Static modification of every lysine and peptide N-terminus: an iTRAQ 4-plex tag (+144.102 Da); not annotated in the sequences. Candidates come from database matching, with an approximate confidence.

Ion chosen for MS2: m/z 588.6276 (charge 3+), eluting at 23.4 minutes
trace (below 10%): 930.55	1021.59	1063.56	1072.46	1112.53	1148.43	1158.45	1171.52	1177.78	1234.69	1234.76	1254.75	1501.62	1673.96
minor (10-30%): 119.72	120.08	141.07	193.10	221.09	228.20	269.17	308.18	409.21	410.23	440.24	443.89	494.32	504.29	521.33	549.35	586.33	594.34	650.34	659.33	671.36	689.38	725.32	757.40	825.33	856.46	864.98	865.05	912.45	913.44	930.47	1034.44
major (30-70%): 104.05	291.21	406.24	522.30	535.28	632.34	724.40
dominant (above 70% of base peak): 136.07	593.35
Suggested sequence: YTIAMMGYGPEDK
ID confidence: very high, 99%
Mods: only the fixed ones; Formula: C73[13C]6H122N16[15N]2O23S2; Theoretical neutral mass: 1762.8514 Da; Error: +5.4 ppm; Matched intensity: 59%; Cleavages seen: 11 of 12; Measured neutral mass: 1762.861 Da
Identified fragments: 291.21 [y1] | 406.24 [y2] | 535.28 [y3] | 632.34 [y4] | 689.38 [y5] | 1171.52 [y9] | 308.18 [b1] | 409.21 [b2] | 522.30 [b3] | 593.35 [b4] | 724.40 [b5] | 912.45 [b7] | 671.36 [y5-H2O] | 504.29 [b3-H2O] | 494.32 [a3] | 193.10 [internal-GY-CO] | 221.09 [internal-GY] | 104.05 [imm(M)] | 136.07 [imm(Y)]

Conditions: Sampled organism(s): Corchorus olitorius. ECM proteins extracted with CaCl2 buffer from seedlings, acetone washed, trypsin digested, iTRAQ 4-plex labelled, pooled, SCX fractionated into 8 fractions, nanoLC-MS/MS on TripleTOF 6600 in IDA mode. Protease used: trypsin. The instrument was TripleTOF 6600.